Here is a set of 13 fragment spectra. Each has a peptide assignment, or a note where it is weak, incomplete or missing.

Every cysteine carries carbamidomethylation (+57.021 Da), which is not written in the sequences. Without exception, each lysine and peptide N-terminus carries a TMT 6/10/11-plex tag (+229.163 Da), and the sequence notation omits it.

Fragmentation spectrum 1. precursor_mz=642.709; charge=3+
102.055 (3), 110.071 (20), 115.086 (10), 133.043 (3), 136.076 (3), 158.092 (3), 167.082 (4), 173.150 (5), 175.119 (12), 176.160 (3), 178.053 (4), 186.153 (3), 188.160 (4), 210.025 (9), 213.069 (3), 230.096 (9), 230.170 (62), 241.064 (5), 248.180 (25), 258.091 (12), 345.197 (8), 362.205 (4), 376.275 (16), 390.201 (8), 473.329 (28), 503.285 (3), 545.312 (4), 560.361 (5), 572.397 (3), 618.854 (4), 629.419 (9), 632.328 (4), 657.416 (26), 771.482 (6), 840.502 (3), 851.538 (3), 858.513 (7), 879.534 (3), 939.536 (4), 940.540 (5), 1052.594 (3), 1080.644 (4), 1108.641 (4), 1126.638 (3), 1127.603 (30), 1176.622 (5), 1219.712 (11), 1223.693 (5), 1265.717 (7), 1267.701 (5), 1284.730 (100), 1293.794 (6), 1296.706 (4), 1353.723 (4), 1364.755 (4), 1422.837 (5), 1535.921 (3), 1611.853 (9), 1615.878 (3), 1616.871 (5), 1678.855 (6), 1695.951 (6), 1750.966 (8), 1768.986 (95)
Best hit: CIEGSYKGPVK picked at isotope +1, 65%
Peak labels: 230.170 intact tag; 376.275 y1; 629.419 y4; 390.201 b1; 1293.794 y8; 1422.837 y9; 362.205 a1; 632.328 b3; 1296.706 b7; 1353.723 b8; 503.285 b2; 572.397 y3; 1535.921 y10; 133.043 imm C(cam); 102.055 imm E; 136.076 imm Y

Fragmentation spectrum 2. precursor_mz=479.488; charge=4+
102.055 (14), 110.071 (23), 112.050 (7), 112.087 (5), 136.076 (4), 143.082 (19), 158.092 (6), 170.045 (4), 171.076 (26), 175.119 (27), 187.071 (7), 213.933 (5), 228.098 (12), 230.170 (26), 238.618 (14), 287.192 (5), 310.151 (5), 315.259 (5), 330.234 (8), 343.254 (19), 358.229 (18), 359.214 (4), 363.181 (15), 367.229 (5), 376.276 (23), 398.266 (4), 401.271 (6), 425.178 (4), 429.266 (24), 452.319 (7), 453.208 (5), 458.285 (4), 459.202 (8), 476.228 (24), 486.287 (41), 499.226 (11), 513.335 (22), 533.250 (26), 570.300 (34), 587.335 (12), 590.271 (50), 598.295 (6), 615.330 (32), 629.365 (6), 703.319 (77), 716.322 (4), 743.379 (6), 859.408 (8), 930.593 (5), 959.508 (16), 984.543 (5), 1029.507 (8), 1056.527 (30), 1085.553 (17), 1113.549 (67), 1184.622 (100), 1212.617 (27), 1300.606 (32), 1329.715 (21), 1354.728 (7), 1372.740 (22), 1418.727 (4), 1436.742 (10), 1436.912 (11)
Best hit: GAAGEP(+15.99)GRDGVP(+15.99)GGP(+15.99)GMR, 75%
Peak labels: 1184.622 a11; 703.319 y7; 1113.549 b10; 590.271 y6; 486.287 b4; 615.330 b5; 1300.606 y13; 1056.527 b9; 1212.617 b11; 175.119 y1; 533.250 y5; 230.170 intact tag; 171.076 internal P(+15.99)G; 476.228 y4; 429.266 b3; 143.082 internal AA; 358.229 b2; 1085.553 a10; 363.181 y3; 238.618 y4^2+; 102.055 imm E; 228.098 internal P(+15.99)GG; 587.335 a5; 499.226 internal P(+15.99)GRDG; 859.408 y9; 459.202 y4-NH3; 330.234 a2; 187.071 internal GE; 158.092 y1-NH3; 401.271 a3; 598.295 b11-NH3^2+; 287.192 b1; 112.087 imm R-NH3

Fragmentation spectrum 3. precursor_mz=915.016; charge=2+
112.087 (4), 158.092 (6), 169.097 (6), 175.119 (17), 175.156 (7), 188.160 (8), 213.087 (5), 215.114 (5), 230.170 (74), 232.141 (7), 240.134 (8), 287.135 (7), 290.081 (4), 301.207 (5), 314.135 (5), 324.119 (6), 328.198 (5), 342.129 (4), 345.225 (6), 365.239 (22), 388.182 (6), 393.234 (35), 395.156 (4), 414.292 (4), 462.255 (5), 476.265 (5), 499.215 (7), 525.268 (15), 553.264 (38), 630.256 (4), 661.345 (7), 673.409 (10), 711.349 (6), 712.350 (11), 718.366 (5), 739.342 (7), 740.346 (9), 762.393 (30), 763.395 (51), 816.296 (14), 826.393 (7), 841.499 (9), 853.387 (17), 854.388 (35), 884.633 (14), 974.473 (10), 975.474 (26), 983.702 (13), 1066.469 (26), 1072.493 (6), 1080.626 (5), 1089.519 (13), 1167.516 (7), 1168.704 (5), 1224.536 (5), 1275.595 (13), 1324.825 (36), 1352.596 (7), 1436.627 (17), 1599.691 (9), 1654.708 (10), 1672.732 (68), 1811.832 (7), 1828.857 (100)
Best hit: AILKVPEDPTQC, 25%
Peak labels: 230.170 intact tag; 1324.825 b8; 884.633 b4; 983.702 b5; 301.207 b1; 414.292 b2; 290.081 y2-NH3

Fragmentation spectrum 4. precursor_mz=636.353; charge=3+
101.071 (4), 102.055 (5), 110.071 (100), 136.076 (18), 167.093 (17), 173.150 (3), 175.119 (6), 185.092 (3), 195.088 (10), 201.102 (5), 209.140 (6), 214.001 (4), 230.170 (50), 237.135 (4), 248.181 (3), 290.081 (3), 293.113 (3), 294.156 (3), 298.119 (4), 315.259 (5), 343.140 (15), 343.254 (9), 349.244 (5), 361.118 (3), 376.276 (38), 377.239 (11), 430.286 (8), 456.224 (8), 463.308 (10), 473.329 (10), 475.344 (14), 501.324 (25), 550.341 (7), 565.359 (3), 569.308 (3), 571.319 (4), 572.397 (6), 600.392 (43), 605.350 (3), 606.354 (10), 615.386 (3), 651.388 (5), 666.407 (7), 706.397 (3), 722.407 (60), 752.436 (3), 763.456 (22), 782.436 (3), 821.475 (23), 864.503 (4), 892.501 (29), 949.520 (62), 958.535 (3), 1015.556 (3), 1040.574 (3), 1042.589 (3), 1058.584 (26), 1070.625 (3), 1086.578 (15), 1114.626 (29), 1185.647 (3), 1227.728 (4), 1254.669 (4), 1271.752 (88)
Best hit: LSAVYEGHVSCVK, 99%
Backbone bonds with an ion: 11 of 12 | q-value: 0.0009 | Source protein: Myotrophin (MTPN, P58546) | Stretches of unproven order: S10-C11
Peak labels: 110.071 imm H; 949.520 b7; 722.407 y4; 230.170 intact tag; 600.392 b4; 376.276 y1; 892.501 b6; 1058.584 a8; 501.324 b3; 821.475 y5; 763.456 b5; 136.076 imm Y; 167.093 internal GH-CO; 1086.578 b8; 475.344 y2; 473.329 a3; 195.088 internal GH; 343.254 b1; 430.286 b2; 572.397 a4; 209.140 internal HV-CO; 315.259 a1; 102.055 imm E; 1254.669 b10-H2O; 864.503 a6; 237.135 internal HV; 1015.556 y7; 293.113 internal YE; 958.535 y6; 1185.647 b9; 294.156 internal GHV

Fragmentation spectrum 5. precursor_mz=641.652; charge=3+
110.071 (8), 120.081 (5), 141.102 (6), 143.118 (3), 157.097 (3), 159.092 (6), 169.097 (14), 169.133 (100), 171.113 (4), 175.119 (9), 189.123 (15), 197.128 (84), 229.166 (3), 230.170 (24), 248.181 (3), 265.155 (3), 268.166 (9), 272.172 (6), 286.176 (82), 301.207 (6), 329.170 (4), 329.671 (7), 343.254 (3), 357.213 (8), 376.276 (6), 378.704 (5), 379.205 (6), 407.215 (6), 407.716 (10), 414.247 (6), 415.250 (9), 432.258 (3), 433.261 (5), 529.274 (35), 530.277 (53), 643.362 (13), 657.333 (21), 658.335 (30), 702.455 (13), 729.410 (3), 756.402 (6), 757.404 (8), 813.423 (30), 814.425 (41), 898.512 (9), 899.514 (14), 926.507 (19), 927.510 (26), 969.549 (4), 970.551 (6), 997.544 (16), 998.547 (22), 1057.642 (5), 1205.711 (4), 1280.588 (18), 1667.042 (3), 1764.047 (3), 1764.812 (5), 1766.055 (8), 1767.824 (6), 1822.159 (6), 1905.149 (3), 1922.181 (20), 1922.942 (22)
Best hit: no peptide assigned

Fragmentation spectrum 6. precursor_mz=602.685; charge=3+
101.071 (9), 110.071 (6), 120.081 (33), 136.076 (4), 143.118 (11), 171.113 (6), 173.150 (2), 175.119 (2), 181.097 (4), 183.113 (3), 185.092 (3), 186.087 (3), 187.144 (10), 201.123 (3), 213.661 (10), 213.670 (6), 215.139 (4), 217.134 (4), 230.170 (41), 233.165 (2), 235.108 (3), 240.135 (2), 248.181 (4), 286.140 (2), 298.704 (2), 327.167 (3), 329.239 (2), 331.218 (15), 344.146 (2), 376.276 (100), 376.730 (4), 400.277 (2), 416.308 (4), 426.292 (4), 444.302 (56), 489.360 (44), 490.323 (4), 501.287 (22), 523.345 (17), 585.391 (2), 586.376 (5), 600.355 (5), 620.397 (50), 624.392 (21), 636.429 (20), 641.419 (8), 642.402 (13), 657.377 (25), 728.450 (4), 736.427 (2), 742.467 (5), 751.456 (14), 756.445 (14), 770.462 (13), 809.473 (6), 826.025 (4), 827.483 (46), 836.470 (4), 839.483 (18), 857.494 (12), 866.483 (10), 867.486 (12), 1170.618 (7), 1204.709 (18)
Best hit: VGDVGVTITDPFK, 99%
Backbone bonds with an ion: 10 of 12 | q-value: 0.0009 | Source protein: Destrin (DSTN, P60981) | Stretches of unproven order: G2-D3, T9-D10
Peak labels: 376.276 y1; 620.397 y3; 230.170 intact tag; 120.081 imm F; 657.377 b5; 501.287 b3; 839.483 b7-H2O; 523.345 y2; 756.445 b6; 857.494 b7; 600.355 b4; 836.470 y5; 728.450 a6; 329.239 b1

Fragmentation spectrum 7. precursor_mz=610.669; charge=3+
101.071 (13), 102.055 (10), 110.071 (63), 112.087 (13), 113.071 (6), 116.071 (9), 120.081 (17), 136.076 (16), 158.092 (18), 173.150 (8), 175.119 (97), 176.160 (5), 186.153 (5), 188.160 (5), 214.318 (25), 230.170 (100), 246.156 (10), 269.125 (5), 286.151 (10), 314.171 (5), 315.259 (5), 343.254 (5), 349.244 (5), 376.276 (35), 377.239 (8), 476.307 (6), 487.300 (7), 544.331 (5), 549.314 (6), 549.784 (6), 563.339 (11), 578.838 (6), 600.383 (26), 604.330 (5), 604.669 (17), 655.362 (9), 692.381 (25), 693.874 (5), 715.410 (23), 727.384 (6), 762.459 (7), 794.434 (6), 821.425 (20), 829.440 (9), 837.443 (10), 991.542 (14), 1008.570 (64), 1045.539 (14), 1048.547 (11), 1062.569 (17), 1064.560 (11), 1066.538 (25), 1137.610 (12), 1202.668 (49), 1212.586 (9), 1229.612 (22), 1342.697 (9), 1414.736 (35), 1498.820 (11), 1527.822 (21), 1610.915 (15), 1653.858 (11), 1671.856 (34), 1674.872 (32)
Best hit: FVSEEHRDLALQR picked at isotope +1, 99%
Backbone bonds with an ion: 9 of 12 | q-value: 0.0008 | Source protein: Epithelial splicing regulatory protein 1 (ESRP1, Q6NXG1) | Stretches of unproven order: H6-R7, A10-Q12
Peak labels: 230.170 intact tag; 175.119 y1; 1008.570 y8; 110.071 imm H; 600.383 y5; 692.381 b4; 715.410 y6; 1229.612 b8; 821.425 b5; 158.092 y1-NH3; 604.669 precursor-H2O^3+ 13C; 120.081 imm F; 991.542 y8-NH3; 112.087 imm R-NH3; 101.071 imm Q; 1137.610 y9; 563.339 b3; 102.055 imm E; 286.151 y2-NH3; 1212.586 b8-NH3; 1342.697 b9; 377.239 b1; 487.300 y4; 476.307 b2; 604.330 precursor-H2O^3+; 349.244 a1

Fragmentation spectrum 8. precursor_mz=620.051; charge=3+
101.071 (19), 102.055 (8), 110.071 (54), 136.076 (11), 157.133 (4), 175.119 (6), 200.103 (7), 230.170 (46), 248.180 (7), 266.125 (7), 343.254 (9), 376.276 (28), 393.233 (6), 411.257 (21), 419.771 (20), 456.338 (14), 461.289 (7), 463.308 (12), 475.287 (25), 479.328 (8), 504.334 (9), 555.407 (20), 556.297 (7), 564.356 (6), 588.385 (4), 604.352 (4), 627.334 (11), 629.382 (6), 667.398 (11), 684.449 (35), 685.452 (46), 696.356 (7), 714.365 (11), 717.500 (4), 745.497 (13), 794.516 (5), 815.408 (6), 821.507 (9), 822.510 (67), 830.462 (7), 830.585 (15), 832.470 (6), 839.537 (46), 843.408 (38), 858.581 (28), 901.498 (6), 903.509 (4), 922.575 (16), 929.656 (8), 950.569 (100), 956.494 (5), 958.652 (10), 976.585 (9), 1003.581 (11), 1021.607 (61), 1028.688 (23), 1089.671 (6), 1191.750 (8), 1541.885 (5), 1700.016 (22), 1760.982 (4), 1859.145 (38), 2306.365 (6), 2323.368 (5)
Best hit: SKALVAYYQK, 90%
Backbone bonds with an ion: 7 of 9 | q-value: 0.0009 | Source protein: Small ribosomal subunit protein uS9 (RPS16, P62249) | Stretches of unproven order: S1-A3
Peak labels: 230.170 intact tag; 376.276 y1; 858.581 b4; 1028.688 b6; 101.071 imm Q; 830.585 a4; 745.497 b3; 136.076 imm Y; 667.398 y3; 504.334 y2; 1191.750 b7; 479.328 b5^2+; 830.462 y4; 901.498 y5; 717.500 a3

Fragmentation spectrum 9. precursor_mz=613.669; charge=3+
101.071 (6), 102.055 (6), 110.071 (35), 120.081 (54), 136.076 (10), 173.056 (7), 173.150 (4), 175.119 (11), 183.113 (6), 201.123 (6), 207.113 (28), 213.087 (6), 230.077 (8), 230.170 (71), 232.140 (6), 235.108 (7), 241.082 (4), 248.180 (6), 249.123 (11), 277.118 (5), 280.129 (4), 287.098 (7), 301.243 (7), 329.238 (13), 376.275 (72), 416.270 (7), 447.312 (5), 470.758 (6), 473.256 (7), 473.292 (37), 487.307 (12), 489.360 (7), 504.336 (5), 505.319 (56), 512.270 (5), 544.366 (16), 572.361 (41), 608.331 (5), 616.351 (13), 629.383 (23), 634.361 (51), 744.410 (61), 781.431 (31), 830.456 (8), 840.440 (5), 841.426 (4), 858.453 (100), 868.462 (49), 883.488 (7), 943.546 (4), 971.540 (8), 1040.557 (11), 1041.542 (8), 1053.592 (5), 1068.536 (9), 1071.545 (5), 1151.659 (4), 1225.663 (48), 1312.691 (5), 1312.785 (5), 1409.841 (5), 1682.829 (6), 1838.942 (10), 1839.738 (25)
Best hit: VSGVGN(+0.98)NISFEEK, 98%
Backbone bonds with an ion: 12 of 12 | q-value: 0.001 | Source protein: Alpha-2-macroglobulin-like protein 1 (A2ML1, A8K2U0) | Stretches of unproven order: none
Peak labels: 858.453 b7; 376.275 y1; 230.170 intact tag; 744.410 b6; 505.319 y2; 120.081 imm F; 634.361 y3; 868.462 y5; 572.361 b4; 473.292 b3; 781.431 y4; 207.113 internal SF-CO; 629.383 b5; 544.366 a4; 616.351 y3-H2O; 329.238 b1; 487.307 y2-H2O; 249.123 internal FE-CO; 1040.557 b9-H2O; 971.540 b8; 830.456 a7; 230.077 internal N(+0.98)N; 1041.542 b9-NH3; 235.108 internal SF; 416.270 b2; 173.056 internal GN(+0.98); 301.243 a1; 287.098 internal GN(+0.98)N; 102.055 imm E; 183.113 internal IS-H2O; 201.123 internal IS; 277.118 internal FE; 840.440 b7-H2O; 841.426 b7-NH3; 943.546 a8

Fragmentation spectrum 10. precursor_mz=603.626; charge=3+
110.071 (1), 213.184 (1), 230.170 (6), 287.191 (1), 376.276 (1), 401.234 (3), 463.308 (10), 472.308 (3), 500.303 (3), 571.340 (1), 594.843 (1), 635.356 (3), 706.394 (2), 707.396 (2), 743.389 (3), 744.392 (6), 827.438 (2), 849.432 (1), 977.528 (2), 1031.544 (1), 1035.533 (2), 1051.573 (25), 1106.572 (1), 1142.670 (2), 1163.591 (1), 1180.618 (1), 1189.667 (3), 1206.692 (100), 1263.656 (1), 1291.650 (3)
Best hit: FGQGAHHAAGQAGNEAG, 85%
Backbone bonds with an ion: 5 of 16 | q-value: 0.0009 | Source protein: Suprabasin (SBSN, Q6UWP8) | Stretches of unproven order: F1-H6, H7-A8, A12-G17
Peak labels: 230.170 intact tag; 1291.650 b11; 1035.533 b8; 827.438 b6; 110.071 imm H; 1263.656 a11; 1163.591 b10; 1106.572 b9

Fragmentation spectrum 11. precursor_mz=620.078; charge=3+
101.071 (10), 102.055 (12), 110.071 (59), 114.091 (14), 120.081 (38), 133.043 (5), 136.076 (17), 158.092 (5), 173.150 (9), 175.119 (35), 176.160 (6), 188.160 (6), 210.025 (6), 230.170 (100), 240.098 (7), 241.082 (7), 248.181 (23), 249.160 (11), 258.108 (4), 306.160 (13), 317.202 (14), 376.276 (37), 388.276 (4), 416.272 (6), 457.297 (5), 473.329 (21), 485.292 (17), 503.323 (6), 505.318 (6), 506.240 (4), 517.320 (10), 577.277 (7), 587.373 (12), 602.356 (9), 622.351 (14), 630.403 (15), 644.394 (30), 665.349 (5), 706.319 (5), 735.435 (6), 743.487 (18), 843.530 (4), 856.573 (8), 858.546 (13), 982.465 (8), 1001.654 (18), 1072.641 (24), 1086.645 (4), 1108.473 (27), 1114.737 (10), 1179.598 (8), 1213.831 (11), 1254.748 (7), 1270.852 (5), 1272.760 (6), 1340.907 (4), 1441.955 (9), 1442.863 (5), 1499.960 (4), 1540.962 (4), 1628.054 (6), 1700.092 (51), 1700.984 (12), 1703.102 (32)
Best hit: SVTLLIKGPNK picked at isotope +1, 99%
Backbone bonds with an ion: 9 of 10 | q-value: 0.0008 | Source protein: T-complex protein 1 subunit zeta (CCT6A, P40227) | Stretches of unproven order: P9-N10
Peak labels: 230.170 intact tag; 376.276 y1; 644.394 y4; 743.487 b5; 1001.654 y5; 630.403 b4; 317.202 b1; 587.373 y3; 1213.831 b7; 517.320 b3; 1114.737 y6; 1441.955 y9; 856.573 b6; 416.272 b2; 1270.852 b8; 1340.907 y8; 388.276 a2

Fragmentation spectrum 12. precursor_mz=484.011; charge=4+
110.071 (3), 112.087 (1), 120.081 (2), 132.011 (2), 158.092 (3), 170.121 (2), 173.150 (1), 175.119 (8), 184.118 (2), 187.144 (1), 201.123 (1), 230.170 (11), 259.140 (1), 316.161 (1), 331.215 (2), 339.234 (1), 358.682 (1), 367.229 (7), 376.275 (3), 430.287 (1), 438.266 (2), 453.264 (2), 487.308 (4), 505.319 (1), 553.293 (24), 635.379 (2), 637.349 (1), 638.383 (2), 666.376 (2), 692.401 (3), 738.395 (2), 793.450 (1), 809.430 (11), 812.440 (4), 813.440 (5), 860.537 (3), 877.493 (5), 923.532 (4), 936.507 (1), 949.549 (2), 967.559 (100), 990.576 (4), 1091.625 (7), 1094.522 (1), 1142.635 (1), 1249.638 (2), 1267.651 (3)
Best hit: unassigned

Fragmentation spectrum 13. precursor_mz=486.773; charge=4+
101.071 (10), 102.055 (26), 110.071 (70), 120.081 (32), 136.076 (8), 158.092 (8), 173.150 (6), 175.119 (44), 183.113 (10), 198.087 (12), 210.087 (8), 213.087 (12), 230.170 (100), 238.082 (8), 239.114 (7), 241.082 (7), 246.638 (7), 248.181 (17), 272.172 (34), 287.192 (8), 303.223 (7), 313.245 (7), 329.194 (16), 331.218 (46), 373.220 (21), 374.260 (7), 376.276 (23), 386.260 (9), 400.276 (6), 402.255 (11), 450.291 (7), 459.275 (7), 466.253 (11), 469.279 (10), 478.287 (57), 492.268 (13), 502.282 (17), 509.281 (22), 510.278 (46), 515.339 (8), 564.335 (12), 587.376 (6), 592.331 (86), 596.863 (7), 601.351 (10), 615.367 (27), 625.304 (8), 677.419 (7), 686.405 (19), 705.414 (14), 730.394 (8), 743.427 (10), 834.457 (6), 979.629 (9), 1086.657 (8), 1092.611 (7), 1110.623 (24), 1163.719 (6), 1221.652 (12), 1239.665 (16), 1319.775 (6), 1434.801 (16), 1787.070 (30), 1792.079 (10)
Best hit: TFNLEKQN(+0.98)HTPR, 99%
Backbone bonds with an ion: 10 of 11 | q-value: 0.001 | Source protein: Non-POU domain-containing octamer-binding protein (NONO, Q15233) | Stretches of unproven order: K6-Q7
Peak labels: 230.170 intact tag; 592.331 b3; 110.071 imm H; 478.287 b2; 331.218 b1; 510.278 y4; 175.119 y1; 272.172 y2; 120.081 imm F; 615.367 internal EKQ; 102.055 imm E; 1110.623 y7; 373.220 y3; 1434.801 b8; 1239.665 y8; 705.414 b4; 492.268 y4-H2O; 1221.652 y8-H2O; 564.335 a3; 601.351 internal KQN(+0.98); 101.071 imm Q; 625.304 y5; 158.092 y1-NH3; 730.394 internal EKQN(+0.98); 450.291 a2; 246.638 y4-H2O^2+; 1092.611 y7-H2O; 239.114 internal HT; 303.223 a1; 677.419 a4; 1319.775 b7; 834.457 b5

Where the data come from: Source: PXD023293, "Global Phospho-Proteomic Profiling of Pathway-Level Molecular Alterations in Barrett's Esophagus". The sample analysed here came from Homo sapiens. Digestion: trypsin. The peptides were measured on Q Exactive HF-X. Processing: isotope clusters collapsed and converted to charge 1; other peaks left as measured.